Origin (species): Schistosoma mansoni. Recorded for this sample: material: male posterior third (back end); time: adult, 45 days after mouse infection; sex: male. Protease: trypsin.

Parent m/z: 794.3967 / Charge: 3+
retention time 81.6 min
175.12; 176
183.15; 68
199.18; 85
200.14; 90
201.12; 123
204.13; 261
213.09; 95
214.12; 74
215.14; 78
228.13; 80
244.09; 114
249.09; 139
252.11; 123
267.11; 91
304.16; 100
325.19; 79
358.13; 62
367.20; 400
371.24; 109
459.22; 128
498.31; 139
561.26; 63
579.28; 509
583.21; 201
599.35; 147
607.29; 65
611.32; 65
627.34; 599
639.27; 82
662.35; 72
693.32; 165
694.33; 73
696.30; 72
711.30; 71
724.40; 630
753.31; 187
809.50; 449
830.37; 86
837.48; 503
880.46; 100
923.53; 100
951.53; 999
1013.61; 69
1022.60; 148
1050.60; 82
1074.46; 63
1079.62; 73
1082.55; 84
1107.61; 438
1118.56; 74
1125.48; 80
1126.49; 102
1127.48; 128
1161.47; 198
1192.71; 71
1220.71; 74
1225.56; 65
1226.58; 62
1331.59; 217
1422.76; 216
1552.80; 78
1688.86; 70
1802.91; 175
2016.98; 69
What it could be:
- LIRDEPINVGLSDEHNPDYGK (99%)
Mods: none
Calculated mass: 2380.1659 Da
Precursor error: +1.0 ppm
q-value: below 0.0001
Stretches of unproven order: L1-D4, P17-D18, G20-K21
Peaks accounted for: 951.53: b8; 724.40: b6; 627.34: b5; 579.28: y5; 837.48: b7; 1107.61: b10; 367.20: y3; 204.13: y2; 1331.59: y12; 1422.76: b13; 1161.47: y10; 1802.91: b16; 693.32: y6; 1022.60: a9; 599.35: a5; 498.31: b4; 252.11: int. HN; 201.12: int. LS; 923.53: a8; 213.09: int. PD; 267.11: int. EH; 200.14: int. IN-28; 830.37: y7; 199.18: a2; 1050.60: b9; 228.13: int. IN; 325.19: int. PIN; 214.12: int. NV; 1220.71: b11; 1079.62: a10; 1192.71: a11; 1688.86: b15; 561.26: y5-18; 1074.46: y9